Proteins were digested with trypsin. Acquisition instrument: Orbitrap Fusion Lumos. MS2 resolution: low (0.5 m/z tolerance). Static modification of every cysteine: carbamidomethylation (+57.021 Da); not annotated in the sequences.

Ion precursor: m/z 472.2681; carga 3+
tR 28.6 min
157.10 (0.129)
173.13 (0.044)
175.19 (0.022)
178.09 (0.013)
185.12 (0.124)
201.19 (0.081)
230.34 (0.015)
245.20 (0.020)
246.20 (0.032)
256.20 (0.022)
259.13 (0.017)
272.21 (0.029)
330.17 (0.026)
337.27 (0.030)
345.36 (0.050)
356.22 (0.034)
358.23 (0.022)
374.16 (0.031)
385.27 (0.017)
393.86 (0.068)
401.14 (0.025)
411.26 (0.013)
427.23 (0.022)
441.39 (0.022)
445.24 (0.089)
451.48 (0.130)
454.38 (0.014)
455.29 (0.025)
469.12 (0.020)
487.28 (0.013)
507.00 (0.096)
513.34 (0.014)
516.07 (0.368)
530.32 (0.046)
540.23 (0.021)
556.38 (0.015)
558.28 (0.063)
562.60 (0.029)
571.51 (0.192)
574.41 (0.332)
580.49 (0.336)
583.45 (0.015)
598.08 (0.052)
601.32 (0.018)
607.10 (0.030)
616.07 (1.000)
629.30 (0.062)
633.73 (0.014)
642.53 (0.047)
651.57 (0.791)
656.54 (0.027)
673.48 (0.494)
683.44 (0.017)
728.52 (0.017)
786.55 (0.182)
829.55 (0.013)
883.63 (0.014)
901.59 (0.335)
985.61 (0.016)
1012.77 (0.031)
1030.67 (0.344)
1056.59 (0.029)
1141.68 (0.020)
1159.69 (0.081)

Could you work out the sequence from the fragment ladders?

A precursor at m/z 472.2681 with charge 3+ means a neutral mass of 1413.782 Da.

From a start of water plus a proton (19.018), the y ions read from the C-terminal end:
y1 175.19: +156.17 = R
y2 246.20: +71.01 = A
y3 345.36: +99.16 = V
y5 574.41: +229.05 = a gap that may be D + N, or K/Q + T (this step gives no order)
y6 673.48: +99.07 = V
y7 786.55: +113.07 = L/I
y8 901.59: +115.04 = D
y9 1030.67: +129.08 = E
y10 1159.69: +129.02 = E
Last y -> MH+ (whole peptide): 255.10 = a gap that may be R + V (this step gives no order)

b ladder as read from the N-terminus, with a proton (1.007) as the base:
b2 185.12: +184.11 = a gap that may be A + L/I, or P + S (this step gives no order)
b3 256.20: +71.08 = A
b4 385.27: +129.07 = E
b6 629.30: +244.03 = a gap that may be D + E, or F + P, or L/I + M, or M(+15.99) + P (this step gives no order)

So far the sequence reads [184.11]AEEDLV[229.05]VAR, with masses in place of the unread parts. Any L could be I.

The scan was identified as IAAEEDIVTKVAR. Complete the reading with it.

IA accounts for the 184.11 gap (calc. 184.121).
TK accounts for the 229.05 gap (calc. 229.143).
Its calculated mass is 1413.783 Da, and the precursor gives 1413.782.

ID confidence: high
Peak labels: 157.10 is a2 or y1-H2O, 173.13 is y3 2+, 175.19 is y1, 185.12 is b2, 246.20 is y2, 256.20 is b3, 337.27 is y6 2+, 345.36 is y3, 385.27 is b4, 393.86 is y7 2+, 451.48 is y8 2+, 455.29 is y4-H2O, 507.00 is y9-H2O 2+, 516.07 is y9 2+, 571.51 is y10-H2O 2+, 574.41 is y5, 580.49 is y10 2+, 616.07 is y11 2+, 629.30 is b6, 642.53 is y12-H2O 2+, 651.57 is y12 2+, 656.54 is y6-NH3, 673.48 is y6, 786.55 is y7, 901.59 is y8, 1030.67 is y9, 1159.69 is y10